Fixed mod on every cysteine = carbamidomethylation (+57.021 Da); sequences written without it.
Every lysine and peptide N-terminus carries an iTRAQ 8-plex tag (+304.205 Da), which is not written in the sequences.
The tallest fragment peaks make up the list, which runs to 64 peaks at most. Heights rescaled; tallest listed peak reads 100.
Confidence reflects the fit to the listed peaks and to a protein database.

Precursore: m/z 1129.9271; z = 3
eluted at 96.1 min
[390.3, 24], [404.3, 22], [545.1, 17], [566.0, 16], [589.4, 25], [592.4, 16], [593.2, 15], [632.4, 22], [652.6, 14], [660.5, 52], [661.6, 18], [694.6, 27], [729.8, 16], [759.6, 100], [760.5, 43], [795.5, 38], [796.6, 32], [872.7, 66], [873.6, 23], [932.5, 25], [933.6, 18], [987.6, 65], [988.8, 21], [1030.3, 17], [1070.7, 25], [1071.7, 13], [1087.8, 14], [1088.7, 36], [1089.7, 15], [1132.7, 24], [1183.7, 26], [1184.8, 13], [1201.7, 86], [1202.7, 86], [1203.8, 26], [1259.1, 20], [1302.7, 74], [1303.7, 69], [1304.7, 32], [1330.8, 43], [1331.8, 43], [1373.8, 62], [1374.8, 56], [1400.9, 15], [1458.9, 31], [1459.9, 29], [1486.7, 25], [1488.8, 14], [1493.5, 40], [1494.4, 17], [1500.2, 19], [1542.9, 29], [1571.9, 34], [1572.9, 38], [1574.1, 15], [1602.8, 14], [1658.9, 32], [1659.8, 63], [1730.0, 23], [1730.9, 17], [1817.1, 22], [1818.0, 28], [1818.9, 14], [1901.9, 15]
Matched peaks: 759.6 b5+; 1201.7 y11+; 1302.7 y12+; 1303.7 y12+ isotope; 872.7 b6+; 987.6 b7+; 1373.8 y13+; 1374.8 y13+ isotope; 660.5 b4+; 1330.8 b10+; 760.5 b5+ isotope; 1331.8 b10+ isotope; 1572.9 b13+ isotope; 795.5 y7+; 1088.7 b8+; 1571.9 b13+; 1658.9 y16+; 1458.9 b12+; 1459.9 b12+ isotope; 1818.0 y18+ isotope; 694.6 b11++; 1183.7 y11-H2O+ or b9-H2O+; 1486.7 y14+; 932.5 y8+; 589.4 b3+; 1070.7 b8-H2O+; 390.3 y4+; 1730.0 b15+ or y17+; 873.6 b6+ isotope; 1817.1 y18+; 404.3 b1+; 632.4 y6+ or a4+; 988.8 b7+ isotope; 1259.1 y25++; 1500.2 b27++; 933.6 y8+ isotope; 661.6 b4+ isotope; 545.1 b8++; 566.0 y10++; 1089.7 b8+ isotope; 1071.7 b8-H2O+ isotope
Peptide: VGQAVLDTLEGALSAGDLATAPTHYLEAGSR
Posterior probability: 99%
Elemental formula: C140[13C]7H239N40[15N]O50
Error: -0.9 ppm
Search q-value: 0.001
From protein: Tubulin polyglutamylase complex subunit 1 (Tpgs1, D4A463)
Position in protein: 229-259

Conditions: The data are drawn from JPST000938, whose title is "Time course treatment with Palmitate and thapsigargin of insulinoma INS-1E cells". The sample originates from Rattus rattus. The sample: material: INS-1E insulinoma cells; strain: INS-1E. Proteolysis was carried out with trypsin. Instrument = LTQ Orbitrap Velos; fragmentation = CID. Fragment masses are of low resolution, good to about 0.5 m/z.